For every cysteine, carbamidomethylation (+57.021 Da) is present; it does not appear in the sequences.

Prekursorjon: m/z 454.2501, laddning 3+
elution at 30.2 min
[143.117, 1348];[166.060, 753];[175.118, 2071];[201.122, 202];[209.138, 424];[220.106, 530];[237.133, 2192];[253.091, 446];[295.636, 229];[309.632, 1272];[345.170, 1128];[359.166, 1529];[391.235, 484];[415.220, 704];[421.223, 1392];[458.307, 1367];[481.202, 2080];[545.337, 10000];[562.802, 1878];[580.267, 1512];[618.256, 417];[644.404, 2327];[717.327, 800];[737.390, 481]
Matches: {"VHDLDHVSAVLR": "99%"}
Modified residues: none | Calculated mass: 1359.7259 Da | Neutral mass: 1359.728 Da | Residues whose order the peaks leave open: D3-D5, A9-L11
Fragment ions: {"175.12": "y1", "209.14": "a2", "237.13": "b2", "253.09": "internal HD", "359.17": "b6(2+)", "391.24": "y7(2+)", "421.22": "y11(3+)", "458.31": "y4", "481.20": "internal HDLD", "545.34": "y5", "562.80": "y10(2+)", "580.27": "b5", "644.40": "y6", "717.33": "b6"}

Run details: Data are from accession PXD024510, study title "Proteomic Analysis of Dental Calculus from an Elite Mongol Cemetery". Sample conditions: organism: Homo sapiens; material: dental calculus (archaeological); extract: SP3 protein extraction, trypsin digest. The sample was digested using trypsin. Which instrument? Q Exactive.